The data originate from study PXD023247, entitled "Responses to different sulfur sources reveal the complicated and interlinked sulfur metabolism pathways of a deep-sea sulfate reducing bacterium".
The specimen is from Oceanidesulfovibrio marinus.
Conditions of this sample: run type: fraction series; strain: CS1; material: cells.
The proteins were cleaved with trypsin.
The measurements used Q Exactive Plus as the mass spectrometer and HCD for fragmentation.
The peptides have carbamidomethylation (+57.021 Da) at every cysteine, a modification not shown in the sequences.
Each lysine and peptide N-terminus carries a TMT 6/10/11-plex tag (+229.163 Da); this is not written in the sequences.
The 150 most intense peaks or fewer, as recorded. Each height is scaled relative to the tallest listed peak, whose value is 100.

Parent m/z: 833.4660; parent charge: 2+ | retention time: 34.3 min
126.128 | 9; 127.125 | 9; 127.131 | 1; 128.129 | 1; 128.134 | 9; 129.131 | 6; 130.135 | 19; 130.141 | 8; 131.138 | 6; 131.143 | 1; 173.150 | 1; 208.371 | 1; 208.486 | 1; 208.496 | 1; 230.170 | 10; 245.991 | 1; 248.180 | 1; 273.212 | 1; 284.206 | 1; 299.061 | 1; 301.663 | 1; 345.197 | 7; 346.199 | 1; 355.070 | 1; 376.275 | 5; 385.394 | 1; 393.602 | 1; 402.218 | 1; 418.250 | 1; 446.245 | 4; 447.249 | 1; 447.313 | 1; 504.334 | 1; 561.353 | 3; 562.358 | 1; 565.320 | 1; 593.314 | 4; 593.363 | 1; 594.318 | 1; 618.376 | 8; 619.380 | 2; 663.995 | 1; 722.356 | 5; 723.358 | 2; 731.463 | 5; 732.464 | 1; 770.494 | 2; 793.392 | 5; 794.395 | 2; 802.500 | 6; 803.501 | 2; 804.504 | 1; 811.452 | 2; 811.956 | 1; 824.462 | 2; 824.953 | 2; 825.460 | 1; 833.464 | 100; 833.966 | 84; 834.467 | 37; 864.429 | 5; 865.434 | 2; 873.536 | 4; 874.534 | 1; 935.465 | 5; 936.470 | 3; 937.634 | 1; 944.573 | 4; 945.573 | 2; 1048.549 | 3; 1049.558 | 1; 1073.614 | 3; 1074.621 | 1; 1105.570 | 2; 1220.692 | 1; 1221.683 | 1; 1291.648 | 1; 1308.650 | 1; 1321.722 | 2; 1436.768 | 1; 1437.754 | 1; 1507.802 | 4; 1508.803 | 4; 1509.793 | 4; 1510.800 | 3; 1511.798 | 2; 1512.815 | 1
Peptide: DTFEAAALGGQK
Confidence: 99%
Also possible: none
Modified residues: only the fixed ones
Precursor error: +2.1 ppm
Intensity explained: 91%
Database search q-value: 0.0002
Observed mass: 1664.917 Da
Residues the ladder does not order: none
Fragment assignments: 126.128 (reporter ion), 127.125 (reporter ion), 127.131 (reporter ion), 128.129 (reporter ion), 128.134 (reporter ion), 129.131 (reporter ion), 130.135 (reporter ion), 130.141 (reporter ion), 131.138 (reporter ion), 131.143 (reporter ion), 230.170 (whole tag), 345.197 (b1), 346.199 (b1 iso1), 376.275 (y1), 418.250 (a2), 446.245 (b2), 447.249 (b2 iso1), 504.334 (y2), 561.353 (y3), 562.358 (y3 iso1), 565.320 (a3), 593.314 (b3), 594.318 (b3 iso1), 618.376 (y4), 619.380 (y4 iso1), 722.356 (b4), 723.358 (b4 iso1), 731.463 (y5), 732.464 (y5 iso1), 793.392 (b5), 794.395 (b5 iso1), 802.500 (y6), 803.501 (y6 iso1), 804.504 (y6 iso2), 824.462 (prec-H2O²⁺), 824.953 (prec-NH3²⁺), 825.460 (prec-NH3²⁺ iso1), 833.464 (prec²⁺), 833.966 (prec²⁺ iso1), 834.467 (prec²⁺ iso2), 864.429 (b6), 865.434 (b6 iso1), 873.536 (y7), 874.534 (y7 iso1), 935.465 (b7), 936.470 (b7 iso1), 944.573 (y8), 945.573 (y8 iso1), 1048.549 (b8), 1049.558 (b8 iso1), 1073.614 (y9), 1074.621 (y9 iso1), 1105.570 (b9), 1220.692 (y10), 1321.722 (y11)